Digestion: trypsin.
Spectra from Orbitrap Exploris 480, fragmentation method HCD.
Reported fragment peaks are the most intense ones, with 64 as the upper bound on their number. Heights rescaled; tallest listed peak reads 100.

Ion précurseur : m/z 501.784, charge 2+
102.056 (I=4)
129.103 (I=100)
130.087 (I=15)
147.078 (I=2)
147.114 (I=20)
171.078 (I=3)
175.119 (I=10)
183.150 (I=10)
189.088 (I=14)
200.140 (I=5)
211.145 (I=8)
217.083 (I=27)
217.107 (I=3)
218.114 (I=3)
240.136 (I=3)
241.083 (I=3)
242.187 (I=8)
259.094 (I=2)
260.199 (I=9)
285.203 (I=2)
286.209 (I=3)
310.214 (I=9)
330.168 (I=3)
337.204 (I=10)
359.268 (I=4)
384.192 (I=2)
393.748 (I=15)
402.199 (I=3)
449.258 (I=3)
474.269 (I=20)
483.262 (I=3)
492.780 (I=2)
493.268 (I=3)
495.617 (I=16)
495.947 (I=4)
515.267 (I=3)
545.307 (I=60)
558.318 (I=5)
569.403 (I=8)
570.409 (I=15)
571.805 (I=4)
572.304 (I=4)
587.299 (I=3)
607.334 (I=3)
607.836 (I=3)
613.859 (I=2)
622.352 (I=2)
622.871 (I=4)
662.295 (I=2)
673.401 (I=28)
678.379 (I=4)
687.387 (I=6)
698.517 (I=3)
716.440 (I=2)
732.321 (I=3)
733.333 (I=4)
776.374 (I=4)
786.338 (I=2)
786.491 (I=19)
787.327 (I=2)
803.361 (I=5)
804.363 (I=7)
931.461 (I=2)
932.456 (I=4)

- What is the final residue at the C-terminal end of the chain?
  Arginine, written R.

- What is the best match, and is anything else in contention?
  SELKAGLER
Estimated probability: 0.99

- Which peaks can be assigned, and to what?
  m/z 545.307: y5
m/z 673.401: y6
m/z 217.083: b2
m/z 474.269: y4
m/z 786.491: y7
m/z 393.748: y7++
m/z 189.088: a2
m/z 337.204: y6++
m/z 175.119: y1
m/z 102.056: E immonium
m/z 449.258: y8-H2O++
m/z 330.168: b3
m/z 493.268: prec-NH3++
m/z 492.780: prec-H2O++

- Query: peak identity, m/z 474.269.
  The peak at m/z 474.269 is assigned to y4, which represents the last 4 residues (GLER), charge 1+.

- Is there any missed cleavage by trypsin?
  n = 1; after K4.